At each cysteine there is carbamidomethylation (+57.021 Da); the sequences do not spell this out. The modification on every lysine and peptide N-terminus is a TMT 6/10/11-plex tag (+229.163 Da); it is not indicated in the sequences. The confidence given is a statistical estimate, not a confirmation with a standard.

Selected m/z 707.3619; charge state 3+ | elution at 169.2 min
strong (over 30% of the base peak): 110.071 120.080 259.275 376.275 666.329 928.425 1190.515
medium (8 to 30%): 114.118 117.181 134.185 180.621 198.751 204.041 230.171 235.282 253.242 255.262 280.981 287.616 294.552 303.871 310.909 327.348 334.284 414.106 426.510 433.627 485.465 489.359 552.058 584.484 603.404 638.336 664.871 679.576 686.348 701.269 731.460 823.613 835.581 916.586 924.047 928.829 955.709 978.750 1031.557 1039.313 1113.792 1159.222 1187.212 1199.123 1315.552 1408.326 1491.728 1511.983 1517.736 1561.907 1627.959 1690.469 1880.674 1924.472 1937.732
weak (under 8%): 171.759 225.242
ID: SDSFFDFDQAQNIK
Estimated confidence: 0.99
Precursor mass error: +0.5 ppm; Backbone bonds with an ion: 7 of 13; Source protein: Translocation protein SEC63 (MGAL_10B074798, A0A8B6FRU4); Protein's organism: Mytilus galloprovincialis
Explained peaks: 120.080: immonium F, 230.171: tag ion, 376.275: y_1, 489.359: y_2, 603.404: y_3, 638.336: a_4, 666.329: b_4, 731.460: y_4, 928.425: b_6, 1190.515: b_8

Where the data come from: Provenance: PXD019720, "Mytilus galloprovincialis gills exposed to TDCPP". Source species: Mytilus galloprovincialis. Recorded for this sample: run type: fraction series; material: gills; mixed conditions: control, solvent control (acetone) and TDCPP 10 µg/L at 7 and 28 days; extract: high pH reversed-phase peptide fraction; fraction: fraction 4. Proteolysis: trypsin. The spectra were recorded on LTQ Orbitrap Elite.